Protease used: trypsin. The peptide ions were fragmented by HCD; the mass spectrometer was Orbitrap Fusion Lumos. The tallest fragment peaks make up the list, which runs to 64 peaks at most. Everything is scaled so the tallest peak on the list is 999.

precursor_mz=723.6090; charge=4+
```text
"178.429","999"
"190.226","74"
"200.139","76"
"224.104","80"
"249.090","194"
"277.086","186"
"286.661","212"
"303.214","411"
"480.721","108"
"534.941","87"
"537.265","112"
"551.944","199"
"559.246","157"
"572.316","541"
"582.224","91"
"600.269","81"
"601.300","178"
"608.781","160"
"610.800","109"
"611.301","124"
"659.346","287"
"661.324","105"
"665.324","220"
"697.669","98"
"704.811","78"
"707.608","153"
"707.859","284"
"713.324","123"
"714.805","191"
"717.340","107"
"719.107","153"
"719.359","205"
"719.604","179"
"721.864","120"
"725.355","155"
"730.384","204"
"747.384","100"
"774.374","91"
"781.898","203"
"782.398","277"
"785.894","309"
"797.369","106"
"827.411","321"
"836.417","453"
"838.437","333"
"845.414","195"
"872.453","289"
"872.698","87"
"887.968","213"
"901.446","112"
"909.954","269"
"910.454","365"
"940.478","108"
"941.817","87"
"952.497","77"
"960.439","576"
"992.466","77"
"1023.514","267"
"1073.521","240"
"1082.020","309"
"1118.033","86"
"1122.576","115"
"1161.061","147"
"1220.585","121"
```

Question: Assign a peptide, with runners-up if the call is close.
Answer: {"M[Oxidation]EPKDKDQEVLLQTFLDDASPGDKR": 0.99}

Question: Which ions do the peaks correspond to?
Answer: y9 = 960.439, y5 = 572.316, b14²⁺ = 836.417, y2 = 303.214, b15²⁺+i = 910.454, y15²⁺ = 838.437, y8-H2O = 827.411, b13²⁺ = 785.894, y23³⁺ = 872.453, y6 = 659.346, parent-CH4SO⁴⁺+i = 707.859, y14²⁺+i = 782.398, b15²⁺ = 909.954, y10 = 1073.521, b11²⁺ = 665.324, y16²⁺ = 887.968, y5²⁺ = 286.661, parent-NH3⁴⁺ = 719.359, y7 = 730.384, y14²⁺ = 781.898, y8 = 845.414, a2 = 249.090, b2 = 277.086, parent-NH3⁴⁺+i = 719.604, b10²⁺ = 608.781, b9²⁺ = 559.246, y13²⁺ = 725.355, parent-CH4SO⁴⁺ = 707.608, parent-H2O⁴⁺ = 719.107, y11²⁺+i = 611.301, y11 = 1220.585, b12²⁺ = 721.864, b15-NH3²⁺ = 901.446, y10²⁺ = 537.265, y11²⁺ = 610.800, y9²⁺ = 480.721, y12²⁺ = 661.324, b10-NH3²⁺ = 600.269, y17²⁺ = 952.497

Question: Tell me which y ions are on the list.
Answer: y2, y5, y6, y7, y8, y9, y10, y11, y12, y13, y14, y15, y16, y17 and y23.

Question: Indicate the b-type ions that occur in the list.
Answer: b2, b9, b10, b11, b12, b13, b14 and b15.

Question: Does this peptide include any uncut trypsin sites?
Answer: 3 found, after K4, K6 and K24.

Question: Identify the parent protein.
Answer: Apolipoprotein B-100 (APOB, P04114), residues 534 to 558.